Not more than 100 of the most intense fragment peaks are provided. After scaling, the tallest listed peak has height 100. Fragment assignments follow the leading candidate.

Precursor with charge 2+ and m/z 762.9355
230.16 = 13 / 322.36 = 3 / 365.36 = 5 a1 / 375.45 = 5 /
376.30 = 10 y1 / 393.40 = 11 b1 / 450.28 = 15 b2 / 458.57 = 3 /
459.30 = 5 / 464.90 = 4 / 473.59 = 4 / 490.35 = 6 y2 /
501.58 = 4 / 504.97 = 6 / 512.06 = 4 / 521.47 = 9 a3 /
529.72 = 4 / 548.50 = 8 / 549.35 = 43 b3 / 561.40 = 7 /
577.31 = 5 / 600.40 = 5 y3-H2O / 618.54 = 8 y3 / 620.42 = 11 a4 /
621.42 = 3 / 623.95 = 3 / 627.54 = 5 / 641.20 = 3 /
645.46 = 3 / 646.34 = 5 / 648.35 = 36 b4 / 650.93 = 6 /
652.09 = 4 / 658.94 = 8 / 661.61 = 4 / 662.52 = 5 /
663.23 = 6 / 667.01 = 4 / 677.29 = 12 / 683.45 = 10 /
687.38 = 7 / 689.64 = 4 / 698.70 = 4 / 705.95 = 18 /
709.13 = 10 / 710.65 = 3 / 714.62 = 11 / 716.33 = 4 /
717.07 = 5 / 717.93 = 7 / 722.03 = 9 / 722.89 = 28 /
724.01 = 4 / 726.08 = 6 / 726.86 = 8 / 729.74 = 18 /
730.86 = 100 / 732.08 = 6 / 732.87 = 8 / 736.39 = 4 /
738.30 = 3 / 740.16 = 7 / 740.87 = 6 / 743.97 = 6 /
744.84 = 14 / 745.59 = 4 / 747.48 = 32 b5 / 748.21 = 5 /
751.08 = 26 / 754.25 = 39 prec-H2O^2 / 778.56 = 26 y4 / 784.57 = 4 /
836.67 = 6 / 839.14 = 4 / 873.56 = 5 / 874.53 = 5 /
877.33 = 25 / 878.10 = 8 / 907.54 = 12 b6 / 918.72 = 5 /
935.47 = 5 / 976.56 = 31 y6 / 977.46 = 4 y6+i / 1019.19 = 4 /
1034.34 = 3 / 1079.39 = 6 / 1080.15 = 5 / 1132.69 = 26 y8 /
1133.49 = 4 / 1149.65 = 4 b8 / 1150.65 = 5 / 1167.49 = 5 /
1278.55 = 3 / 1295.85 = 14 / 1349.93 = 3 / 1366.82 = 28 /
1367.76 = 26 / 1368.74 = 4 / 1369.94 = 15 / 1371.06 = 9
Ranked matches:
1) [TMT6plex]-YGVVVC[Carbamidomethyl]QNK[TMT6plex]	0.99
Monoisotopic mass: 1523.8536 Da
Mass error: +1.9 ppm
Bond coverage: 8 of 8
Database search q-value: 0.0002
Residues the ladder does not order: none

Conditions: The sample derives from Paratrimastix pyriformis. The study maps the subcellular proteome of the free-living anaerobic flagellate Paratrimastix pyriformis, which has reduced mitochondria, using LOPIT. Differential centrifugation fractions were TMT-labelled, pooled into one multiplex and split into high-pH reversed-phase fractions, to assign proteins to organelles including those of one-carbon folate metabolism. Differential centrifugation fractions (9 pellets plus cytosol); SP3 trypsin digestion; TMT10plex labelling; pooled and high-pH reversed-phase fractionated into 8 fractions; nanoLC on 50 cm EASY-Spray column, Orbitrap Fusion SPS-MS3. Experimental condition: material: cells; tmt channels: differential centrifugation subcellular fractions (LOPIT). Protease for the digest: trypsin. Setup: Orbitrap Fusion, CID. Fragments were measured at unit resolution, so match them within 0.5 m/z.